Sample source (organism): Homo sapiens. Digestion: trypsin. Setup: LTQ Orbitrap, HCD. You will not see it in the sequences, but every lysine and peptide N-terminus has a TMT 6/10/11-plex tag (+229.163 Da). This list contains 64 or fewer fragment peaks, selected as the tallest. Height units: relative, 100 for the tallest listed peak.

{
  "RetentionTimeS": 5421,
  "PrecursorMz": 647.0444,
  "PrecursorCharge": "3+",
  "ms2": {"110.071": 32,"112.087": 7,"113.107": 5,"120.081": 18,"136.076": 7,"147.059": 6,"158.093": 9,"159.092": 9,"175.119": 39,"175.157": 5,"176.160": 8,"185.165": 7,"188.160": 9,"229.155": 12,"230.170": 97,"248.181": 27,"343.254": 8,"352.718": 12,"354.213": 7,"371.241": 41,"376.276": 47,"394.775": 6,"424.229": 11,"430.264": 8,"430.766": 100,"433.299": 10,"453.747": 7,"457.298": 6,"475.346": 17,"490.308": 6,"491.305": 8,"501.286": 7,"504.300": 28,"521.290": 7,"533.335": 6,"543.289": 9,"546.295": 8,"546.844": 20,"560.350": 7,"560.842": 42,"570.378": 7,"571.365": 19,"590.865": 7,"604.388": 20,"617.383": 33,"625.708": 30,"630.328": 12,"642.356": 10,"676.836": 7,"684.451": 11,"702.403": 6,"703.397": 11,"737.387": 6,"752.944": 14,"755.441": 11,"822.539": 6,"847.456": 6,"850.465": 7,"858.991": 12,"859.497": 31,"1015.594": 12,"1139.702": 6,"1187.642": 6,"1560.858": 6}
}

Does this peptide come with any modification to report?
Yes. To be listed: oxidation on M12.

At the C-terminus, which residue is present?
That is arginine (R).

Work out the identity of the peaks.
y1 +R 175.12
b4(2+) 430.77
b5(2+) +F 504.30
b6(2+) +I 560.84
b7(2+) +L 617.38
b10(2+) +VGD 752.94
y1-NH3 158.09
y3-CH4SO 371.24
y5-CH4SO 543.29
y6-CH4SO 642.36
y7-CH4SO 755.44
y9-CH4SO 1015.59
y11-CH4SO 1187.64
parent-CH4SO(3+) 625.71
imm R-NH3 112.09
imm F 120.08
tag ion 230.17

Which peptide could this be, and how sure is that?
#1 TKGDFILVGDLM(+15.99)R, 95%

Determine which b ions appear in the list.
b4, b5, b6, b7 and b10.

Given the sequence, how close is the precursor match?
We calculate m/z 647.0411, so the error is +5.1 ppm.

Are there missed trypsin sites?
The chain stayed uncut after K2, which makes 1.

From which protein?
DNA damage-binding protein 1 (DDB1, Q16531), residues 916 to 928.